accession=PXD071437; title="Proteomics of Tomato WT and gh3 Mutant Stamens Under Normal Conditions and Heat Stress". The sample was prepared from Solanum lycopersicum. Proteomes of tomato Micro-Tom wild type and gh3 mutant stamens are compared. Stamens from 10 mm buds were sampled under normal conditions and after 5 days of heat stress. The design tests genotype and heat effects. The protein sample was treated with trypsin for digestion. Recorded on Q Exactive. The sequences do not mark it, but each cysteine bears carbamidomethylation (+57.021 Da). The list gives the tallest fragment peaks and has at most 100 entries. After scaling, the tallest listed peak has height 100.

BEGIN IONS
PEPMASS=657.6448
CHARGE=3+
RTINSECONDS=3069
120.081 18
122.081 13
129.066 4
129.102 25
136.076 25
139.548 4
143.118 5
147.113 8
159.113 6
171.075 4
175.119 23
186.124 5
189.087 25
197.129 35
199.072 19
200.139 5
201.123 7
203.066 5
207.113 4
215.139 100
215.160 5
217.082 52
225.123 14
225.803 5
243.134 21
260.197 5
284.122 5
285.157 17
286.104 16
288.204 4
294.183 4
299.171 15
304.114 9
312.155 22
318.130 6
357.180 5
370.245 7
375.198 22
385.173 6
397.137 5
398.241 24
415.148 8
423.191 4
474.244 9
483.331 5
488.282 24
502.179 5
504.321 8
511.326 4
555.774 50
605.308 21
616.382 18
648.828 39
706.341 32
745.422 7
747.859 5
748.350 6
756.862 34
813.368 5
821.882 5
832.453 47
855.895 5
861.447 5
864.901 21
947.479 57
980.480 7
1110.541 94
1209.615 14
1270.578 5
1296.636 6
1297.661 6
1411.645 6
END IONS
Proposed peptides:
1. ELSETDSVYDSEKLAER, 0.99
PTMs: none | Chemical formula: C82H131N21O35 | Precursor error: +0.5 ppm | Share of listed intensity explained: 73% | Bond coverage: 13 of 16 | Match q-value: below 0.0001 | Source protein: RuBisCO large subunit-binding protein subunit alpha, chloroplastic (LOC101266598, A0A3Q7J0I3) | Precursor neutral mass: 1969.913 Da | Stretches of unproven order: E1-L2, S3-E4, A15-E16
Matched peaks: y1 at 175.119, y3 at 375.198, y4 at 488.282, y5 at 616.382, y6 at 745.422, y7 at 832.453, y8 at 947.479, y8^2 at 474.244, y9 at 1110.541, y9^2 at 555.774, y10 at 1209.615, y10^2 at 605.308, y11 at 1296.636, y11^2 at 648.828, y12^2 at 706.341, y13^2 at 756.862, y15^2 at 864.901, b2 at 243.134, y13-18^2 at 747.859, y13-17^2 at 748.350, y15-18^2 at 855.895, b2-18 at 225.123, b3-18 at 312.155, a2 at 215.139, internal-SE-28 at 189.087, internal-SE-18 at 199.072, internal-LS at 201.123, internal-DS at 203.066, internal-SE at 217.082, internal-TDS-18 at 286.104, internal-TDS at 304.114, internal-SET at 318.130, Imm-Y at 136.076